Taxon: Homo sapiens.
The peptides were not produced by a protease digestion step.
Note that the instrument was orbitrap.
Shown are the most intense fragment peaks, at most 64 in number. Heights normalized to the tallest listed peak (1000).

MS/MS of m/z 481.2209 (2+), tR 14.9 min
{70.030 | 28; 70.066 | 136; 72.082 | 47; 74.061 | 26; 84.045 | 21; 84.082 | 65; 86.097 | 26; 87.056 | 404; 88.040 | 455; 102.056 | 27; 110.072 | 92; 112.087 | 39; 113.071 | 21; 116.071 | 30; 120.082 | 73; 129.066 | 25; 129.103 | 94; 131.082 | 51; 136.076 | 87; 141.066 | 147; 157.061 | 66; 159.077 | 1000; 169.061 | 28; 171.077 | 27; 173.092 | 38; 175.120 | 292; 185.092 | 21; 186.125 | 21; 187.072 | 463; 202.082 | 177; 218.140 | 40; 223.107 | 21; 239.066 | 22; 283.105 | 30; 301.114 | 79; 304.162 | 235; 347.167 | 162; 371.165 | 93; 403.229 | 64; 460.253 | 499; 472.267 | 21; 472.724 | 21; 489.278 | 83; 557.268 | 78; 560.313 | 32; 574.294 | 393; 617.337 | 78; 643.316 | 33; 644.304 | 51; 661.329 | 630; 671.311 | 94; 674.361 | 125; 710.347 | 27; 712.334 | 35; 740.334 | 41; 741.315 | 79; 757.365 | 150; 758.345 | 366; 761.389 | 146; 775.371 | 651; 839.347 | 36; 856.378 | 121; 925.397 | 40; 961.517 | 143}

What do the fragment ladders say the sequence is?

The precursor ion at m/z 481.2209 carries charge 2+, so its neutral mass is 960.427 Da.

y ions: C-terminus first, starting mass water plus a proton (19.018):
y1 175.120: +156.102 = R
y2 304.162: +129.042 = E
y3 403.229: +99.067 = V
y4 460.253: +57.024 = G
y5 574.294: +114.041 = N
y6 661.329: +87.035 = S
y7 775.371: +114.042 = N
MH+ exceeds the last y ion by 186.06, corresponding to possibly W, or A + D, or E + G (order not shown)

The b ladder begins at 1.007 (a proton) and is read from the N-terminus:
b ion 187.072: +186.065 = possibly W, or A + D, or E + G (order not shown)
b ion 301.114: +114.042 = N

Putting the steps together: [186.065]NSNGVER. This is not a full sequence.

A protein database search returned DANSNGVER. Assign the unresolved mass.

- DA: calculated 186.064, observed 186.065
Its calculated mass is 960.426 Da, and the precursor gives 960.427.

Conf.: 99%
Assignments: 175.12: y1, 304.16: y2, 403.23: y3, 460.25: y4, 574.29: y5, 661.33: y6, 775.37: y7, 187.07: b2, 301.11: b3, 557.27: y5-NH3, 643.32: y6-H2O, 644.30: y6-NH3, 757.37: y7-H2O, 758.35: y7-NH3, 169.06: b2-H2O, 283.11: b3-H2O, 88.04: a1, 159.08: a2, 202.08: NS internal, 72.08: imm(V), 84.05: imm(E-H2O), 87.06: imm(N), 102.06: imm(E), 112.09: imm(R-NH3)